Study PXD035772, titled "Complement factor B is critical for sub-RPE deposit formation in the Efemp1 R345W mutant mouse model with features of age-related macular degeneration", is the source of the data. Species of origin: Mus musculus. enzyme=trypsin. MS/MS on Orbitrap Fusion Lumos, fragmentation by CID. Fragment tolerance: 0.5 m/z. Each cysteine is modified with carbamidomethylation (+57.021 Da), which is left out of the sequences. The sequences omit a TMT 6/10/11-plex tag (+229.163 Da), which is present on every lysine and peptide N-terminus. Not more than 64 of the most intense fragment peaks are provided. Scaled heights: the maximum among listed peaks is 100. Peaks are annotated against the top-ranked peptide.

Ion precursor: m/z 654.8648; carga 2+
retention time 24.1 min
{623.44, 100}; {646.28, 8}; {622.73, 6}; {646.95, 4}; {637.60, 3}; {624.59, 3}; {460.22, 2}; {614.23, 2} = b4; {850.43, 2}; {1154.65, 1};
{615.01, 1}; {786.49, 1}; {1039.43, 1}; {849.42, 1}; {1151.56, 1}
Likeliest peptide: TEGPAM[Oxidation]TK
Reliability: 90%
Modified residues: oxidation on M6
Molecular formula: C50[13C]8H99N11[15N]2O18S
Intensity explained: 2%
Cleavages seen: 1 of 7
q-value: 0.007
From protein: Periostin (Postn, Q62009)
Protein positions: 697-704
Species: Mus musculus
Neutral mass: 1307.715 Da
Stretches of unproven order: T1-P4, A5-K8